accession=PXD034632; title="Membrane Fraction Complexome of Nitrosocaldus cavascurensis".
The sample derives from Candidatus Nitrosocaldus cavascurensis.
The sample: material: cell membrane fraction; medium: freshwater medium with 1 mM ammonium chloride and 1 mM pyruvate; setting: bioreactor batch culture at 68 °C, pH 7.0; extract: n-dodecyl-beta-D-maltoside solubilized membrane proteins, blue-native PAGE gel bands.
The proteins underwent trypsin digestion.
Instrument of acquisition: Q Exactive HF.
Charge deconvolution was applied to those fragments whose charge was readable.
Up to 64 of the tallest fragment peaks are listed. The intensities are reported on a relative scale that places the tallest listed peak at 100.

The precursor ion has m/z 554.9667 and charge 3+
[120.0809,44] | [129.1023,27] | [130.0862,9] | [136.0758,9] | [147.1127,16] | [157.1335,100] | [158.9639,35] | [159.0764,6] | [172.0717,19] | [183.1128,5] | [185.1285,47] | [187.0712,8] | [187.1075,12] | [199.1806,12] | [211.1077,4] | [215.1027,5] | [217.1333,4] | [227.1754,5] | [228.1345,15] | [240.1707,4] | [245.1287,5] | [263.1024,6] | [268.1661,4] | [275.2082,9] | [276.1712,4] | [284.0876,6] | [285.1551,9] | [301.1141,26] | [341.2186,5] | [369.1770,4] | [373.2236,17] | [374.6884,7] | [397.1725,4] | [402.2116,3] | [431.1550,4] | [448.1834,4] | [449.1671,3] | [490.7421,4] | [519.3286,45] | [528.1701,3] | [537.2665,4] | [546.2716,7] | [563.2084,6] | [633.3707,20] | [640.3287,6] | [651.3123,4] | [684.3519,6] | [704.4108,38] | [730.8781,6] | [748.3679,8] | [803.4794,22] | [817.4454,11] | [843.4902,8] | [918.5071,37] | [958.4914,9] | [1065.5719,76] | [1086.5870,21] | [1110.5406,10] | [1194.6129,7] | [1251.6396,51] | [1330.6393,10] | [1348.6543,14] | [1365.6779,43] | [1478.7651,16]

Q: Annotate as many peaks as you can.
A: y1 +K 147.1127, y2 +K 275.2082, y4 +PF 519.3286, y5 +N 633.3707, y6 +A 704.4108, y7 +V 803.4794, y8 +D 918.5071, y9 +F 1065.5719, y10 +E 1194.6129, y11 +G 1251.6396, y12 +N 1365.6779, y13 +I 1478.7651, b2 +AL 185.1285, y1-H2O 129.1023, y1-NH3 130.0862, y12-NH3 1348.6543, y13-H2O++ 730.8781, a2 157.1335, int(GE-CO) 159.0764, int(NG) 172.0717, int(GE) 187.0712, int(DV-CO) 187.1075, int(LI-CO) 199.1806, int(DV) 215.1027, int(PF-CO) 217.1333, int(LI) 227.1754, int(IN) 228.1345, int(PF) 245.1287, int(FD) 263.1024, int(FK) 276.1712, int(ING) 285.1551, int(NGE) 301.1141, int(LIN) 341.2186, int(PFK) 373.2236, int(NGEF) 448.1834, int(GEFD) 449.1671, F immonium 120.0809

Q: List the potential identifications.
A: ALINGEFDVANPFKK, 99%

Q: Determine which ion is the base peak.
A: At m/z 157.1335 the ion is a2, which denotes the first 2 residues (AL), charge 1+, minus CO.